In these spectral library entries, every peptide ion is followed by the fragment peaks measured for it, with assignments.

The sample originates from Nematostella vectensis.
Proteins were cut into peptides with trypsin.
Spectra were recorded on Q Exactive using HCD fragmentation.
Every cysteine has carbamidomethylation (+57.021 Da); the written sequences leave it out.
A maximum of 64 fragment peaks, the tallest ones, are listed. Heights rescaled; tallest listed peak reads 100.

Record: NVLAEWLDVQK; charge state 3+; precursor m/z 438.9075
101.071 | 20.0 <Q immonium>
102.055 | 11.0 <E immonium>
120.081 | 20.4
127.087 | 11.7
129.102 | 21.0 <y1-H2O>
130.065 | 42.9
130.086 | 10.6 <y1-NH3>
132.081 | 10.5
132.102 | 11.8
136.076 | 10.1
141.102 | 14.9
147.113 | 17.6 <y1>
157.134 | 21.6 <int(LA-CO)>
159.092 | 100.0 <W immonium>
169.097 | 17.5
170.060 | 8.2
173.092 | 3.9 <int(AE-CO)>
183.113 | 5.1
185.128 | 26.3 <int(LA)>
185.165 | 9.0 <int(VL-CO)>
186.123 | 86.2 <a2>
187.087 | 11.3
187.107 | 23.8 <int(DV-CO)>
198.128 | 7.3
201.087 | 10.0 <int(AE)>
201.123 | 12.6 <int(LD-CO)>
213.159 | 8.3 <int(VL)>
214.118 | 48.0 <b2>
215.102 | 15.0 <int(DV)>
228.134 | 14.3 <int(VQ)>
229.118 | 9.8 <int(LD)>
232.129 | 4.4
239.150 | 7.7
240.134 | 8.4
249.160 | 4.7
255.148 | 5.2
257.161 | 20.5 <y2-H2O>
258.144 | 40.3 <y2-NH3>
265.154 | 4.8
270.120 | 6.3
272.173 | 8.0
275.171 | 27.4 <y2>
277.155 | 4.3
298.115 | 6.8
299.208 | 4.3 <a3>
314.171 | 12.2 <int(LAE)>
316.126 | 6.0 <int(EW)>
327.203 | 30.9 <b3>
339.202 | 5.3
341.160 | 4.1
343.161 | 11.1 <int(DVQ)>
374.240 | 29.2 <y3>
386.204 | 7.0 <y6-NH3^2+>
387.166 | 4.9 <int(AEW)>
389.181 | 4.3
398.240 | 16.7 <b4>
472.243 | 7.3 <y4-NH3>
489.267 | 85.5 <y4>
499.286 | 4.6 <a5>
500.249 | 5.0 <int(LAEW)>
527.285 | 10.1 <b5>
602.351 | 38.4 <y5>
713.357 | 4.2 <b6>
788.428 | 10.1 <y6>
Match confidence: 0.99

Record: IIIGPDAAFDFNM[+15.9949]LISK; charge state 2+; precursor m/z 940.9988
130.086 | 22.8 <y1-NH3>
136.076 | 65.8
147.113 | 30.6 <y1>
155.081 | 16.8
159.092 | 40.7
169.097 | 17.9
175.119 | 27.0
183.113 | 8.0
183.149 | 15.7
185.165 | 28.9
187.144 | 29.1
197.128 | 22.7
199.180 | 93.5 <a2>
200.139 | 16.6
201.123 | 21.5
204.134 | 14.5
211.144 | 17.1
213.087 | 27.7
213.159 | 27.0
215.139 | 38.4
216.097 | 8.1
227.175 | 100.0 <b2>
228.134 | 34.6
229.118 | 19.0
234.145 | 41.4 <y2>
242.150 | 27.2
243.134 | 23.3
244.129 | 47.3
244.165 | 23.6
270.108 | 24.3 <int(GPD)>
284.123 | 15.4 <int(PDA)>
285.156 | 19.1
292.132 | 18.2
311.171 | 12.9
341.144 | 19.0 <int(GPDA)>
347.227 | 14.0 <y3>
383.193 | 8.3 <int(IGPD)>
412.184 | 17.7
714.378 | 17.5
742.857 | 24.7 <y13^2+>
771.367 | 16.6 <y14^2+>
827.910 | 16.5 <y15^2+>
868.455 | 24.1 <y7>
947.499 | 8.4
983.482 | 24.5 <y8>
1002.549 | 15.4
1003.568 | 12.0
1057.986 | 15.1
1066.556 | 22.0 <y9-CH4SO>
1126.593 | 7.9
1130.554 | 46.5 <y9>
1135.061 | 8.5
1137.587 | 14.6 <y10-CH4SO>
1193.589 | 18.5
1194.565 | 7.9
1201.595 | 43.7 <y10>
1247.646 | 13.1
1272.631 | 23.5 <y11>
1297.674 | 8.2
1420.711 | 13.5 <y13-CH4SO>
1421.686 | 14.7 <b13>
1477.736 | 14.9 <y14-CH4SO>
1484.717 | 26.0 <y13>
1541.735 | 33.5 <y14>
Match confidence: 0.99

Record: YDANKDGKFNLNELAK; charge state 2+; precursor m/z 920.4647
129.102 | 100.0 <y1-H2O>
130.086 | 19.5 <y1-NH3>
136.076 | 57.9 <Y immonium>
140.047 | 20.4
147.113 | 42.0 <y1>
173.128 | 8.2
175.119 | 36.4
200.138 | 23.9 <y2-H2O>
218.149 | 58.9 <y2>
226.118 | 28.5
243.145 | 10.5 <int(NK)>
244.091 | 18.4 <int(NE)>
251.102 | 19.7 <a2>
254.149 | 8.8
279.097 | 63.8 <b2>
297.154 | 17.4
331.234 | 48.9 <y3>
350.134 | 23.5 <b3>
357.175 | 9.0 <int(LNE)>
386.204 | 68.7
429.206 | 9.5 <int(DANK)>
460.277 | 9.6 <y4>
464.175 | 24.1 <b4>
519.251 | 8.2
574.322 | 32.4 <y5>
596.409 | 8.1
643.389 | 8.4
688.874 | 26.3 <y12^2+>
689.280 | 10.3 <b6-H2O>
689.386 | 9.3
707.296 | 53.9 <b6>
745.409 | 9.0
745.895 | 24.4 <y13^2+>
755.357 | 17.6 <b13^2+>
772.907 | 9.2 <y14-NH3^2+>
773.402 | 10.0 <y14-NH3^2+ 13C>
781.422 | 93.4 <y14^2+>
789.381 | 8.0
797.894 | 17.9
801.442 | 24.3 <y7>
811.887 | 9.0 <b14^2+>
838.922 | 22.8 <y15^2+>
839.412 | 10.3
847.408 | 21.1 <b15^2+>
860.443 | 8.7
892.421 | 10.4 <b8>
902.455 | 10.2
911.461 | 37.0 <precursor-H2O^2+>
911.951 | 58.4 <precursor-NH3^2+>
912.940 | 9.6
914.067 | 19.7
914.402 | 8.3
948.513 | 43.0 <y8>
976.473 | 8.1
1042.448 | 10.3
1043.436 | 8.8
1133.625 | 68.3 <y10>
1136.509 | 9.1 <b10-NH3>
1230.635 | 8.5 <y11-H2O>
1231.622 | 10.4 <y11-NH3>
1248.656 | 76.7 <y11>
1266.601 | 9.0 <b11>
1376.733 | 10.6 <y12>
1423.613 | 9.5
Match confidence: 0.99